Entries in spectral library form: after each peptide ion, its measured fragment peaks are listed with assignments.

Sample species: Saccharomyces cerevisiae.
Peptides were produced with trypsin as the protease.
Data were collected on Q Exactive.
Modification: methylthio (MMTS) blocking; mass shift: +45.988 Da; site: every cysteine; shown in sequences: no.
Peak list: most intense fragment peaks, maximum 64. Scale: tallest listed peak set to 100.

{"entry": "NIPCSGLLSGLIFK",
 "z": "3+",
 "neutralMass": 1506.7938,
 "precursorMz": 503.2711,
 "mzs": [108.045,120.080,123.080,129.102,133.086,136.076,141.102,147.112,150.746,155.118,167.019,167.055,187.144,198.991,200.139,219.060,228.134,247.056,258.143,294.181,299.061,344.977,371.229,391.109,407.264,415.036,476.198,577.368,664.403,777.475],
 "intensities": [12,10,10,11,7,11,10,8,7,14,100,7,9,36,83,24,10,12,11,37,31,7,9,9,7,14,15,23,46,9],
 "annotation": ["","immonium F","","y_1-H2O","","","","y_1","","","","","","","a_2","","b_2","","internal-SGL","y_2","","","internal-SGLL","internal-PCSG","y_3","","","y_5","y_6","y_7"]}
Chance of being right: 0.99

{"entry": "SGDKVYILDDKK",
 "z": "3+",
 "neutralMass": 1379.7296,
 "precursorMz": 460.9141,
 "mzs": [101.071,104.053,110.071,120.081,126.054,129.065,129.102,130.086,136.075,144.064,147.112,159.075,165.068,169.132,175.118,188.106,196.143,197.128,199.070,201.123,212.101,214.154,216.101,217.136,219.147,224.137,226.117,228.170,234.143,235.143,242.149,245.128,246.180,251.101,255.079,271.175,272.104,275.206,276.100,279.095,287.140,290.116,297.189,311.660,315.166,319.169,325.183,375.203,388.183,389.179,406.202,469.237,480.204,487.247,505.260,519.287,594.253,618.343,632.374,633.368,650.310,657.355,763.406,764.394],
 "intensities": [11,40,14,47,11,8,97,35,54,8,92,8,13,9,41,24,12,14,9,29,10,22,68,20,14,8,9,15,8,21,20,10,100,21,54,24,32,14,13,8,8,18,11,9,12,13,11,10,8,10,51,10,8,13,16,97,34,26,44,8,24,16,26,10],
 "annotation": ["","","","","","","y_1-H2O","y_1-NH3","immonium Y","","y_1","","","","","","","","","","","","","","","","","","","","","","","","","","","y_2","","","","","","","","","","","b_4","","","b_5-H2O","","b_5","y_4","","","y_5","","","b_6","","b_7",""]}
Chance of being right: 0.90

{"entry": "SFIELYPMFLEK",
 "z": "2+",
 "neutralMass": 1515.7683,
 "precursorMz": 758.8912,
 "mzs": [120.081,129.102,130.086,136.076,147.112,169.133,183.149,185.164,197.128,201.106,201.123,207.112,211.143,215.138,228.134,229.099,233.129,233.164,235.107,243.133,249.159,258.144,261.124,261.159,276.155,303.169,330.179,348.191,356.219,376.168,389.238,390.204,420.210,449.237,459.223,461.257,477.232,489.252,536.306,539.231,567.246,569.249,590.307,618.294,624.317,635.234,652.311,667.344,753.367,764.399,781.353,826.504,831.376,909.446,927.457,929.473,998.580,1027.541,1029.562,1040.545,1151.569,1169.588,1171.575,1282.662],
 "intensities": [44,13,6,20,16,6,7,6,4,4,5,100,6,23,13,13,4,11,85,47,5,7,6,8,8,7,7,22,12,27,14,3,4,7,15,7,23,13,25,6,4,5,6,19,6,3,5,7,5,100,9,10,10,6,55,11,6,5,3,28,5,28,7,7],
 "annotation": ["immonium F","y_1-H2O","y_1-NH3","immonium Y","y_1","","","","","internal-PM-CO","","a_2","","internal-IE-CO","","internal-PM","internal-YP-CO","internal-FI-CO","b_2","internal-IE","","y_2-H2O","internal-YP","internal-FI","y_2","","b_3-H2O","b_3","internal-IEL","internal-PMF","y_3","internal-FIE","","a_4","b_4-H2O","","b_4","internal-PMFL","y_4","internal-YPMF","","","","internal-PMFLE","","","","y_5","","y_6","","","","y_7-H2O","y_7","","","","","y_8","y_9-H2O","y_9","","y_10"]}
Chance of being right: 0.99

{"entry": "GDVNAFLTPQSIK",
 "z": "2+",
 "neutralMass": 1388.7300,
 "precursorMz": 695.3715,
 "mzs": [101.071,102.055,110.071,120.081,129.102,130.086,133.085,136.075,141.102,147.112,158.092,169.097,173.091,175.119,183.112,183.149,185.165,186.086,187.143,191.117,199.180,200.138,201.123,214.118,215.137,219.113,226.118,227.140,227.174,228.134,232.140,244.091,254.149,261.158,272.124,329.149,340.124,347.228,374.243,387.201,412.180,431.234,457.203,546.260,561.284,572.340,589.286,673.386,674.378,680.336,718.327,786.468,868.449,903.453,933.537,974.488,976.467,1000.489,1004.564,1064.490,1118.602,1145.538,1147.525,1265.608],
 "intensities": [10,12,33,69,73,30,10,82,9,51,13,10,11,30,14,9,11,11,37,10,63,40,13,12,10,10,24,10,28,43,27,9,13,10,11,9,9,12,10,13,11,23,10,11,9,100,10,58,14,9,23,44,21,10,60,9,24,34,12,30,12,9,13,12],
 "annotation": ["immonium Q","","","immonium F","y_1-H2O","y_1-NH3","","","","y_1","","","","","","","","","","","","","","","","","","","","","","","","","b_3","","","y_3","","","","","b_5","","","y_5","","y_6","","","","y_7","","","y_8","","","","","","","","",""]}
Chance of being right: 0.99

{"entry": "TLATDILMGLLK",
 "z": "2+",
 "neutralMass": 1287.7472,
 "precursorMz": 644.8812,
 "mzs": [101.071,120.080,129.101,130.086,136.075,142.122,143.117,145.096,147.112,157.133,173.091,187.143,215.138,226.179,260.196,270.106,286.175,288.119,302.152,373.207,373.278,401.201,415.236,430.300,443.249,514.283,530.263,561.339,674.425,702.345,744.389,787.513,797.418,815.429,902.531,1003.578,1056.603,1074.615,1075.423],
 "intensities": [7,4,3,2,2,2,4,1,3,1,1,100,36,1,4,3,7,1,3,1,1,4,1,10,3,2,1,8,14,3,1,8,2,3,10,16,4,28,1],
 "annotation": ["","","y_1-H2O","y_1-NH3","","","","internal-AT-CO","y_1","","internal-AT","a_2","b_2","","y_2","internal-ATD-H2O","b_3","internal-ATD","internal-LMG","","y_3","internal-LATD","internal-ILMG","y_4","internal-TDIL","","","y_5","y_6","","","y_7","","","y_8","y_9","y_10-H2O","y_10",""]}
Chance of being right: 0.99